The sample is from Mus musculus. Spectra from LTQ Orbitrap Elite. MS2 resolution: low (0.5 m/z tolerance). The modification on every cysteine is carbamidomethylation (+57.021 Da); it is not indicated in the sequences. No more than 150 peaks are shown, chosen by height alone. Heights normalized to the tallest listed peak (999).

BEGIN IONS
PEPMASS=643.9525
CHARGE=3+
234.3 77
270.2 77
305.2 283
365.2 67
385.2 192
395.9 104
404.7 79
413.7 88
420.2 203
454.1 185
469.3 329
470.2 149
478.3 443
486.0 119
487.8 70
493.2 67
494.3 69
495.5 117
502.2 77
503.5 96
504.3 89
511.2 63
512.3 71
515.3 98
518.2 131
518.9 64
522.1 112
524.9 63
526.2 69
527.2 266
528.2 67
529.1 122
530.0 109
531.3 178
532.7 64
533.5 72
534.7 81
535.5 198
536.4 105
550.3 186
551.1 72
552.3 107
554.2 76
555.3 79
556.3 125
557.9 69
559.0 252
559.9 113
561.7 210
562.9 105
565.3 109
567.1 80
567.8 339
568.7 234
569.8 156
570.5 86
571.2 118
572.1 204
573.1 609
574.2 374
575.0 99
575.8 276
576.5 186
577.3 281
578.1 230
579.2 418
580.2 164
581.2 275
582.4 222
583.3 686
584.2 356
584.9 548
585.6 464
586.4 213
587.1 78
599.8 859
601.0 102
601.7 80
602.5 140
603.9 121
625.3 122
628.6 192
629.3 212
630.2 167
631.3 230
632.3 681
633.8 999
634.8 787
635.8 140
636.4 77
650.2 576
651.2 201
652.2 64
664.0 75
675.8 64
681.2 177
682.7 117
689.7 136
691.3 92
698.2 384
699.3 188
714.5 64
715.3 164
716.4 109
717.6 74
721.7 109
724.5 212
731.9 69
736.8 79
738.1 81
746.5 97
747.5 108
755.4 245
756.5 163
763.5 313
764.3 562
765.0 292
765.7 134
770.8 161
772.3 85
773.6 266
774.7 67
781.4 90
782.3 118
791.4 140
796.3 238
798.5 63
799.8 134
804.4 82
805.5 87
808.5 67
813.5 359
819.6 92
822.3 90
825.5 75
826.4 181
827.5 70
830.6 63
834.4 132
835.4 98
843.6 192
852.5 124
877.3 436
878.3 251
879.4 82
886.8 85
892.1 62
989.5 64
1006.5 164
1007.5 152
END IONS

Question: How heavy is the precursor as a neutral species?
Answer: 1928.836 Da. Working: subtract the proton mass 1.00728 from the m/z, then multiply by 3.

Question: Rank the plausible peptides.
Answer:
1) RLDS(+79.97)EDKENLTEDASK [near certain]

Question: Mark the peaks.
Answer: 234.3 is y2; 270.2 is b2; 305.2 is y3; 385.2 is b3; 420.2 is y4; 478.3 is b8-H3PO4²⁺; 527.2 is b8²⁺; 552.3 is b4; 567.8 is y10²⁺; 583.3 is b5-H3PO4; 625.3 is y11²⁺; 650.2 is y6; 651.2 is y6 13C; 681.2 is b5; 691.3 is b11²⁺; 698.2 is b6-H3PO4; 699.3 is b6-H3PO4 13C; 763.5 is y7; 773.6 is y13²⁺; 796.3 is b6; 813.5 is b13²⁺; 826.4 is b7-H3PO4; 827.5 is b7-H3PO4 13C; 877.3 is y8; 878.3 is y8 13C; 1006.5 is y9